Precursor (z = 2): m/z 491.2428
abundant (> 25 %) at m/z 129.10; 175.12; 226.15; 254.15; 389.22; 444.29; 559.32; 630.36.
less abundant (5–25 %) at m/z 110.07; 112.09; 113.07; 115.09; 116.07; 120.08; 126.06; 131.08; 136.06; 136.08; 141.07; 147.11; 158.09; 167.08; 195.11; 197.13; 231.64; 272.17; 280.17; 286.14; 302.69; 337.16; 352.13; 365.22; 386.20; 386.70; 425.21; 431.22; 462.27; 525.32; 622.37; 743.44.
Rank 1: S(+79.97)AIADVVAR
ID confidence: 99%
Also possible: none found
Formula: C38H69N12O16P
Monoisotopic mass: 980.4692 Da
Matched intensity: 50%
Stretches of unproven order: S1-A2, V6-A8
Interpreted peaks:
175.12,y1
254.15,b3-H3PO4
630.36,y6
444.29,y4
559.32,y5
158.09,y1-NH3
141.07,b2-H3PO4
112.09,imm R-NH3
743.44,y7
280.17,y5^2
352.13,b3

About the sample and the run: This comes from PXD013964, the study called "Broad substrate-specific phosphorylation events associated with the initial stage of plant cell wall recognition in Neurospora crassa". Sample organism: Neurospora crassa. Experimental condition: strain: FGSC 2489; genotype: wild type; medium: Vogel's salts, pre-grown on 2% sucrose; treatment: D-glucose; dose: 2 mM; time: 2 minute; extract: IMAC phosphopeptide enrichment. Protease used: trypsin. Recorded on Q Exactive.